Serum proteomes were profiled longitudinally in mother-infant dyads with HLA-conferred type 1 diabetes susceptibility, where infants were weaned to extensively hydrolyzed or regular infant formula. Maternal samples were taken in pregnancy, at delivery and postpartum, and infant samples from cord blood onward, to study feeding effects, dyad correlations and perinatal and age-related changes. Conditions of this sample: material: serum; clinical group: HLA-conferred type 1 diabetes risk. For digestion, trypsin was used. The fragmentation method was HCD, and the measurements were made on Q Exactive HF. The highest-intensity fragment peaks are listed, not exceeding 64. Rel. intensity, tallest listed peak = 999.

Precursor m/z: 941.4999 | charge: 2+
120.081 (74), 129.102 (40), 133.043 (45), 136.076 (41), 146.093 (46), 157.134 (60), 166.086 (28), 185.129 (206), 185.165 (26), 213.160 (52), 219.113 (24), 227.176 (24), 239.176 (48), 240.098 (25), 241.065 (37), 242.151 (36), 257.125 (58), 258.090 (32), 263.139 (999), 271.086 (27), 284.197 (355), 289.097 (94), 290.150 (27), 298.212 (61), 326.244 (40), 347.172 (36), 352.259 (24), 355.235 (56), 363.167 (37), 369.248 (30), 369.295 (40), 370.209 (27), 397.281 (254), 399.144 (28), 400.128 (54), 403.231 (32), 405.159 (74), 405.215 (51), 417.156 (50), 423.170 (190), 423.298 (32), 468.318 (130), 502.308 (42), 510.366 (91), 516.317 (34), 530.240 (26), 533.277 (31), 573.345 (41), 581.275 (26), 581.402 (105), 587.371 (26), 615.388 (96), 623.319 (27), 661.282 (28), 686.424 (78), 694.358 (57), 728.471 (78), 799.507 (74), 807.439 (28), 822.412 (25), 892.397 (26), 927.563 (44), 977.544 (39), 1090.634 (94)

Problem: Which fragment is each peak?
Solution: 120.081 is immonium F; 133.043 is immonium C(cam); 136.076 is immonium Y; 157.134 is a2; 166.086 is y1; 185.129 is b2; 185.165 is LV-CO internal; 213.160 is LV internal; 219.113 is AF internal; 227.176 is LI internal; 242.151 is LQ internal; 257.125 is QQ internal; 258.090 is C[Carbamidomethyl]P internal; 263.139 is y2; 284.197 is b3; 289.097 is QC[Carbamidomethyl] internal; 290.150 is AFA internal; 298.212 is LIA internal; 326.244 is LVL internal; 347.172 is FAQ internal; 363.167 is AQY internal; 370.209 is LQQ internal; 397.281 is b4; 403.231 is IAFA internal; 405.159 is y3-H2O; 405.215 is QYL internal; 417.156 is QQC[Carbamidomethyl] internal; 423.170 is y3; 510.366 is b5; 530.240 is LQQC[Carbamidomethyl] internal; 581.402 is b6; 728.471 is b7; 799.507 is b8; 927.563 is b9; 1090.634 is b10

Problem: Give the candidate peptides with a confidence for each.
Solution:
1) ALVLIAFAQYLQQC[Carbamidomethyl]PF (secure)